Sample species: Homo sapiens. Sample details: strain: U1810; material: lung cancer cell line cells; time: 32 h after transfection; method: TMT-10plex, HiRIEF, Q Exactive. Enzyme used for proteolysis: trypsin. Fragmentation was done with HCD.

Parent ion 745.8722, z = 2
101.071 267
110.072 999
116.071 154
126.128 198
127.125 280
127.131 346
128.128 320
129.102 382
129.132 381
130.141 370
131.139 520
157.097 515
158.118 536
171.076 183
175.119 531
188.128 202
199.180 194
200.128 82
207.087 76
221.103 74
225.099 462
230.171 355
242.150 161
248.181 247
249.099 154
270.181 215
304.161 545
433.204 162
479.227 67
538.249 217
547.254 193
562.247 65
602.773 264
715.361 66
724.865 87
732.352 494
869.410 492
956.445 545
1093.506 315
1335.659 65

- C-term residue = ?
  Arginine, i.e. R.

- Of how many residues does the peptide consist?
  It has 12 residues.

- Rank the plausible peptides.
  (carb)-ILQHSHGIEEER, probability 0.99

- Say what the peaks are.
  101.071 imm(Q), 110.072 imm(H), 129.102 a1, 157.097 b1, 175.119 y1, 207.087 int HS-H2O, 225.099 int HS, 242.150 int LQ, 270.181 b2, 304.161 y2, 433.204 y3, 538.249 y9-H2O²⁺, 547.254 y9²⁺, 562.247 y4, 602.773 y10-NH3²⁺, 732.352 y6, 869.410 y7, 956.445 y8, 1093.506 y9

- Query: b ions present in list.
  b1 and b2.

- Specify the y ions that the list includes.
  y1, y2, y3, y4, y6, y7, y8 and y9.

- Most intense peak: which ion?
  The annotation at m/z 110.072 is imm(H), which stands for the immonium ion of histidine.